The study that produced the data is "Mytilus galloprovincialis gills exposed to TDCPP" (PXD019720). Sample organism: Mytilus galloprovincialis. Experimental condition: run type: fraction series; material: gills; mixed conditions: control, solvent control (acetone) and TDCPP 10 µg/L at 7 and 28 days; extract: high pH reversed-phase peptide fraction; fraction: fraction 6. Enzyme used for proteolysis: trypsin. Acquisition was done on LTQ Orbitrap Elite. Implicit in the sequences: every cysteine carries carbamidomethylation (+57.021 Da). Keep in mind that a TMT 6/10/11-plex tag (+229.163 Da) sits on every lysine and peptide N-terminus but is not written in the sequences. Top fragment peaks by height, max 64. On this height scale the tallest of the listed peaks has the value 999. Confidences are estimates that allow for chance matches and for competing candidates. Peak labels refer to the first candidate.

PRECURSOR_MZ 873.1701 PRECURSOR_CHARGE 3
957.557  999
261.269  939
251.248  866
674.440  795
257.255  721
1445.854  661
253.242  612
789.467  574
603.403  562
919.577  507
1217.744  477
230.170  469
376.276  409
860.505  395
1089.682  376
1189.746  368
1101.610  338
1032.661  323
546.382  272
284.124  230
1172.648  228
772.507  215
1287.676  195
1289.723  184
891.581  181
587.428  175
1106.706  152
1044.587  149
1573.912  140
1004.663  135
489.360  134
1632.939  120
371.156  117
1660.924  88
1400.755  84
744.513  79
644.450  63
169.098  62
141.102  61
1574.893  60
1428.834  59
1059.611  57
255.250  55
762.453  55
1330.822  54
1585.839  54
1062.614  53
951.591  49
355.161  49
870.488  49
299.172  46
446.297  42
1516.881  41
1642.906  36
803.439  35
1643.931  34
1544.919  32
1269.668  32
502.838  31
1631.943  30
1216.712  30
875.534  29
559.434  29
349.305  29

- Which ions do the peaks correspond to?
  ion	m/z
internal PA-CO	141.102
internal PA	169.098
cleaved tag	230.170
internal PAD	284.124
internal IGQ	299.172
internal PADA	355.161
internal SPAD	371.156
y1	376.276
y2	489.360
y3	546.382
a1	559.434
b1	587.428
y4	603.403
b2	644.450
y5	674.440
a3	744.513
b3	772.507
y6	789.467
y7	860.505
b13-H2O^2	870.488
a4	891.581
b4	919.577
y8	957.557
a5	1004.663
b5	1032.661
y9	1044.587
b6	1089.682
y10	1101.610
y11	1172.648
a7	1189.746
b7	1217.744
y12-H2O	1269.668
y12	1287.676
b8	1330.822
y13	1400.755
b9-NH3	1428.834
b9	1445.854
b10	1516.881
b11	1573.912
y15	1585.839
b12-NH3	1643.931

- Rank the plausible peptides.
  {"KGQFIGQIDAGSPADAGGLK": "99%"}

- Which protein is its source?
  Na(+)/H(+) exchange regulatory cofactor NHE-RF1 (MGAL_10B090183, A0A8B6EU84), residues 359 to 378.

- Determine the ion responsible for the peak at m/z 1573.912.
  The m/z 1573.912 peak is b11, meaning the first 11 residues (KGQFIGQIDAG), charge 1+.

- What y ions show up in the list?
  y1, y2, y3, y4, y5, y6, y7, y8, y9, y10, y11, y12, y13 and y15.